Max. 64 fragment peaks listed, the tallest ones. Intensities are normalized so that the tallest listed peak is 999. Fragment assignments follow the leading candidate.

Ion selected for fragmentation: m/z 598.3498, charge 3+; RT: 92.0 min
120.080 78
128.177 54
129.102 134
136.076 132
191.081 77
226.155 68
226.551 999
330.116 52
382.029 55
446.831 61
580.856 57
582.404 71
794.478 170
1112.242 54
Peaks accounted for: y5 = 582.404; y7 = 794.478; y11²⁺ = 580.856; y1-H2O = 129.102; y2-H2O = 226.155; imm Y = 136.076
Proposed sequence: YWLGLPVGLPDLPKPK
Estimated confidence: 0.60
Alternative assignments: nothing close
Measured neutral mass: 1792.028 Da

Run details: The sample was obtained from Fomitopsis pinicola. Protein digestion was performed with trypsin. Spectra were acquired on Orbitrap Exploris 480.